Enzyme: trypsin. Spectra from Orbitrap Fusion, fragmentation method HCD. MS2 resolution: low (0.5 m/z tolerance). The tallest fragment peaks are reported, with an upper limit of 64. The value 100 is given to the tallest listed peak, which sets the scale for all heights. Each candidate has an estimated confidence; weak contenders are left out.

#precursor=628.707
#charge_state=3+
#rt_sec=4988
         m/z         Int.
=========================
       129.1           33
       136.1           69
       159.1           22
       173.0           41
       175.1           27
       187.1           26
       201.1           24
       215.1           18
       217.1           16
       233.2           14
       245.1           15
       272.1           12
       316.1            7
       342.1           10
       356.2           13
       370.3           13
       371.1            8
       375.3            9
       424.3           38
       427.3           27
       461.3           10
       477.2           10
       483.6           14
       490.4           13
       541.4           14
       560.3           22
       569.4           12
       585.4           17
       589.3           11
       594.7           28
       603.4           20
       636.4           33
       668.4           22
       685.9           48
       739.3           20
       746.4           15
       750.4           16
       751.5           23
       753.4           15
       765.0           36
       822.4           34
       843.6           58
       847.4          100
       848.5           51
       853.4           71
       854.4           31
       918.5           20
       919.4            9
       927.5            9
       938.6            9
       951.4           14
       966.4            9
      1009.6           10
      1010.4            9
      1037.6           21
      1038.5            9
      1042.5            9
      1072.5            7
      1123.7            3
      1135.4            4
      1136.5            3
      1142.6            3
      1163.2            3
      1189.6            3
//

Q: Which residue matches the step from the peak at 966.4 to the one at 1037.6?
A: The match is alanine (A): gap 71.2, residue mass 71.0.

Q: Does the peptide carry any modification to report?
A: Nope.

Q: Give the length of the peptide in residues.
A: Residue count: 17.

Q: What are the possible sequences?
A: LLRDAGLNIAPFITLTR
Chance of being right: 99%

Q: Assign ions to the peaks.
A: 175.1 = y1 | 490.4 = y4 | 603.4 = y5 | 750.4 = y6 | 847.4 = y7 | 424.3 = y7^2+ | 918.5 = y8 | 751.5 = y14^2+ | 569.4 = b5 | 370.3 = b7^2+ | 853.4 = b8 | 427.3 = b8^2+ | 966.4 = b9 | 483.6 = b9^2+ | 1037.6 = b10 | 739.3 = b7 or b14-H2O^2+ | 848.5 = y7 isotope | 854.4 = b8 isotope | 919.4 = y8 isotope | 1038.5 = b10 isotope